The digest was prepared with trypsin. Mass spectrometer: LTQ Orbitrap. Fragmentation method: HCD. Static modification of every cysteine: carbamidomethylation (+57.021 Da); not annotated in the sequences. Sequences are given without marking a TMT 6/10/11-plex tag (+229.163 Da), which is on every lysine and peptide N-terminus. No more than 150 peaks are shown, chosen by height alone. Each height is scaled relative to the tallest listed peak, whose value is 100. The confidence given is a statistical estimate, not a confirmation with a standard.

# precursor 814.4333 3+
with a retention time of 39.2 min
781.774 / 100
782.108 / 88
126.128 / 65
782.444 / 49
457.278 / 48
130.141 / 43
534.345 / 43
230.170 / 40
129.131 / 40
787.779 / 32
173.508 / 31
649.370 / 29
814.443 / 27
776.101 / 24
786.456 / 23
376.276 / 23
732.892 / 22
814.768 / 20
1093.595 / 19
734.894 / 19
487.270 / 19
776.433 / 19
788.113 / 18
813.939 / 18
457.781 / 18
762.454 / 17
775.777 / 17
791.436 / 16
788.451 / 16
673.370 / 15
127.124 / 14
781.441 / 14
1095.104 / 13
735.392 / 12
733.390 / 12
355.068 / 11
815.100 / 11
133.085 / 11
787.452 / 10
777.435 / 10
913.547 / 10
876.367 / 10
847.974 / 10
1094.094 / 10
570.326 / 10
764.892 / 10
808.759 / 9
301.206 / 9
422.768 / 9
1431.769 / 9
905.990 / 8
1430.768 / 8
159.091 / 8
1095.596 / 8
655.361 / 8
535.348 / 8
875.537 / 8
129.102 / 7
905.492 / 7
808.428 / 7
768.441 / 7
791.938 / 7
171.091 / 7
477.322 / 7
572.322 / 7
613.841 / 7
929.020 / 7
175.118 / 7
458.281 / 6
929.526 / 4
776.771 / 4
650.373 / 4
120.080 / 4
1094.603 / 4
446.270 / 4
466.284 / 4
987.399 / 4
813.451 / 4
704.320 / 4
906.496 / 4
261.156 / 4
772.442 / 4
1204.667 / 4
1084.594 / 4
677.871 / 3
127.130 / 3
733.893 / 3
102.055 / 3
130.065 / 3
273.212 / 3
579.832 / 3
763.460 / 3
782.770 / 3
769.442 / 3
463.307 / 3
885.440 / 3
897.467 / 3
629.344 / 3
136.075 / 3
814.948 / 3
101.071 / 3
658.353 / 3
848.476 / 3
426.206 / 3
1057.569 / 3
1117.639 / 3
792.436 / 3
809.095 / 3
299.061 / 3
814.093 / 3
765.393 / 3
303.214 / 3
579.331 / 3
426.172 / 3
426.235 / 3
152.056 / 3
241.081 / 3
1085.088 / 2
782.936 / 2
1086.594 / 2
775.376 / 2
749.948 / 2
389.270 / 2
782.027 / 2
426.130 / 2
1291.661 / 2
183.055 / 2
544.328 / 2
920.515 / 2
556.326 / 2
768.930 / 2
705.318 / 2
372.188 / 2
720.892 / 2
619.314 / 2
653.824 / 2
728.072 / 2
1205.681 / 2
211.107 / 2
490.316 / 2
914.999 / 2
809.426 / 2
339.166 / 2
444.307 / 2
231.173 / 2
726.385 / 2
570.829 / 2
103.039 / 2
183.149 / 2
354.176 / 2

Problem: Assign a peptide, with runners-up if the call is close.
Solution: AADKS(ph)PESQNLIDGTK
Conf.: confident
Other contenders: none close

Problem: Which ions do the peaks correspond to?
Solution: immonium Q 101.071; immonium E 102.055; reporter 126.128; reporter 127.124; reporter 127.130; reporter 129.131; reporter 130.141; tag ion 230.170; tag ion 13C 231.173; a1 273.212; b1 301.206; y1 376.276; b4++ 422.768; b5-H3PO4++ 457.278; b5-H3PO4++ 13C 457.781; b5-H3PO4++ 13C2 458.281; y2 477.322; b3 487.270; y3 534.345; y3 13C 535.348; internal ADK 544.328; b7-H3PO4++ 570.326; b7-H3PO4++ 13C 570.829; b8-H3PO4++ 613.841; b7++ 619.314; y4 649.370; y4 13C 650.373; b8-H2O++ 653.824; y10-H2O++ 658.353; b9-H3PO4++ 677.871; b10-H3PO4++ 734.894; b10-H3PO4++ 13C 735.392; y5 762.454; y5 13C 763.460; parent-H3PO4+++ 781.774; parent-H3PO4+++ 13C 782.108; parent-H3PO4+++ 13C2 782.444; b11-H3PO4++ 791.436; b11-H3PO4++ 13C 791.938; b11-H3PO4++ 13C2 792.436; parent-H2O+++ 808.428; parent-H2O+++ 13C 808.759; parent-H2O+++ 13C2 809.095; parent-H2O+++ 13C3 809.426; b12-H3PO4++ 847.974; b12-H3PO4++ 13C 848.476; y6 875.537; b13-H3PO4++ 905.492; b13-H3PO4++ 13C 905.990; b13-H3PO4++ 13C2 906.496; b5-H3PO4 913.547; y13-H3PO4++ 929.020; y13-H3PO4++ 13C 929.526; y8 1117.639; y9 1204.667; y11 1430.768; y11 13C 1431.769